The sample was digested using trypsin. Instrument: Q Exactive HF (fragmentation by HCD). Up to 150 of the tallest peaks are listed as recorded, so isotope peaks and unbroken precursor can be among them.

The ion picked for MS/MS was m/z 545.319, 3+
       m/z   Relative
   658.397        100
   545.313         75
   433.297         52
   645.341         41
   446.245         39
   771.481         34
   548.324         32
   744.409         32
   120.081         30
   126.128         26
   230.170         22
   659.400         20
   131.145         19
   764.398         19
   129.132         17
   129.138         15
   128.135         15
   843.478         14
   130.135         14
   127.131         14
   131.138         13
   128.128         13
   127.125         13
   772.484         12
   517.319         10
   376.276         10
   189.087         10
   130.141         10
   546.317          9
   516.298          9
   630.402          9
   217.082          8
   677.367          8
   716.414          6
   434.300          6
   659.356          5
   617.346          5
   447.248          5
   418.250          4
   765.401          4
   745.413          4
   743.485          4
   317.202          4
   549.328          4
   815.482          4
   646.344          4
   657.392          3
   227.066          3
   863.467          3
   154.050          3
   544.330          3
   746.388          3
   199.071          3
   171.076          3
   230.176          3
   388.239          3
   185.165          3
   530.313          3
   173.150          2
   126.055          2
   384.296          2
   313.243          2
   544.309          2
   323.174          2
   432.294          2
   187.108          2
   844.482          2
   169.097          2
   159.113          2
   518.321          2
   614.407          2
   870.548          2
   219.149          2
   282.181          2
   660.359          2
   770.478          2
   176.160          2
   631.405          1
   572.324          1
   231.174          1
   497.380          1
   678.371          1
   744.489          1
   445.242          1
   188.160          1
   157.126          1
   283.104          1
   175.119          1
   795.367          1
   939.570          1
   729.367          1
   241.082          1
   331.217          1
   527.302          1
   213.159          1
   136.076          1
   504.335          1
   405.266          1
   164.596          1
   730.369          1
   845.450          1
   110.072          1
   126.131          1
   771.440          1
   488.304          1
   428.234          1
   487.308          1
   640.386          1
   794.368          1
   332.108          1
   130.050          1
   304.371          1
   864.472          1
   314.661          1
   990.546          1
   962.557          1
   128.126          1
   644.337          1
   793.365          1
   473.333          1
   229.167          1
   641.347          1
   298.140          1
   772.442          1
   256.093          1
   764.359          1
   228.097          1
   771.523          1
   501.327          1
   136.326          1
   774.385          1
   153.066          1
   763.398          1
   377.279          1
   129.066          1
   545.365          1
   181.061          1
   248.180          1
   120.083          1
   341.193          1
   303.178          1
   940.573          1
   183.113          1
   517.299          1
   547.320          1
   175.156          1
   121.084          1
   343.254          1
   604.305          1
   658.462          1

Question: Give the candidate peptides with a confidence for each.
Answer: [TMT6plex]-SEVLLVSEDGK[TMT6plex]
ID confidence: 99%

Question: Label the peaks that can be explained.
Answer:
reporter: 126.13
reporter: 126.13
reporter: 127.13
reporter: 127.13
reporter: 128.13
reporter: 128.13
reporter: 128.14
reporter: 129.13
reporter: 129.14
reporter: 130.14
reporter: 130.14
reporter: 131.14
reporter: 131.15
int. VS-CO: 159.11
int. VS-H2O: 169.10
int. VL-CO: 185.17
int. VS: 187.11
int. SE-CO: 189.09
int. SE-H2O: 199.07
int. VL: 213.16
int. SE: 217.08
whole tag: 230.17
whole tag isotope: 231.17
b1: 317.20
int. SED: 332.11
y1: 376.28
y1 isotope: 377.28
a2: 418.25
b2-H2O: 428.23
y2: 433.30
y2 isotope: 434.30
b2: 446.25
b2 isotope: 447.25
a3: 517.32
a3 isotope: 518.32
b3-H2O: 527.30
y3-H2O: 530.31
y3: 548.32
y3 isotope: 549.33
a4: 630.40
a4 isotope: 631.41
b4-H2O: 640.39
b4: 658.40
y4-H2O: 659.36
b4 isotope: 659.40
y4-H2O isotope: 660.36
y4: 677.37
y4 isotope: 678.37
a5: 743.49
a5 isotope: 744.49
y5-H2O: 746.39
y5: 764.40
y5 isotope: 765.40
b5: 771.48
b5 isotope: 772.48
y6-H2O: 845.45
y6: 863.47
y6 isotope: 864.47
b6: 870.55
b7-H2O: 939.57
b7-H2O isotope: 940.57

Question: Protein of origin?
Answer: N-acetyl-D-glucosamine kinase (NAGK, Q9UJ70), residues 15 to 25.